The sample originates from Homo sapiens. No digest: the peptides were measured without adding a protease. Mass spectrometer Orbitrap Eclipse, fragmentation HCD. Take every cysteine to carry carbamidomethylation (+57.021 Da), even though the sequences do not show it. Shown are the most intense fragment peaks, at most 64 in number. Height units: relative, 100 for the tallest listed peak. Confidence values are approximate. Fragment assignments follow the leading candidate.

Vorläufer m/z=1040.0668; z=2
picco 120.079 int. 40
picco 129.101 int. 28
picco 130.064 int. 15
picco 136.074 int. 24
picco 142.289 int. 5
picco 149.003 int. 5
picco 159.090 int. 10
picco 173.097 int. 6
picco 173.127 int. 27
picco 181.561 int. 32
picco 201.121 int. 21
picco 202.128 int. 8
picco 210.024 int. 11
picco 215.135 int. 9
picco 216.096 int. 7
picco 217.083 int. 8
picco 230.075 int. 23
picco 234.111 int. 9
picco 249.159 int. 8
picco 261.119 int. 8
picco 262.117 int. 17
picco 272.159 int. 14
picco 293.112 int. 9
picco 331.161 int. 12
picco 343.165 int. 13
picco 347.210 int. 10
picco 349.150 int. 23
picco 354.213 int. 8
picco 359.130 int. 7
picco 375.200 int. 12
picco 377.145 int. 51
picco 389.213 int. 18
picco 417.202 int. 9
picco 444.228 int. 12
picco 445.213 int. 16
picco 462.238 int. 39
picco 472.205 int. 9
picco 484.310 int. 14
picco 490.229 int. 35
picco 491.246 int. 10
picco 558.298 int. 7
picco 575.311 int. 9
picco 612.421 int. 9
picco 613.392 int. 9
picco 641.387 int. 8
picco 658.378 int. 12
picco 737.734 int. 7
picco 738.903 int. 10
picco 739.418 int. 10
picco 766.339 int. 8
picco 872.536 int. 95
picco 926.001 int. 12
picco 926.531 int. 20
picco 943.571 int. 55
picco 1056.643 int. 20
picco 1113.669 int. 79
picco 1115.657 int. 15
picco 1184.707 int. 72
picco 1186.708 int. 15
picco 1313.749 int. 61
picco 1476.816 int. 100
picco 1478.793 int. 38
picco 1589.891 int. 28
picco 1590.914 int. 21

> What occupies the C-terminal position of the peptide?
Valine (V).

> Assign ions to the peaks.
y2+ (215.135) | y5+ (612.421) | y7+ (872.536) | y8+ (943.571) | y9+ (1056.643) | y10+ (1113.669) | y11+ (1184.707) | y12+ (1313.749) | y13+ (1476.816) | y13++ (738.903) | y14+ (1589.891) | y17++ (926.001) | b4+ (343.165) | b5+ (490.229) | y3-NH3+ (354.213) | y8-NH3+ (926.531) | a2+ (201.121) | internal-DGG (230.075) | internal-GGF (262.117) | internal-YE (293.112) | internal-GGFI (375.200) | internal-DGGF (377.145) | internal-PYK (389.213) | F immonium (120.079) | Y immonium (136.074)

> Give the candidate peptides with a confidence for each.
LDGGFIYEAGLAPYKLRPV - 99%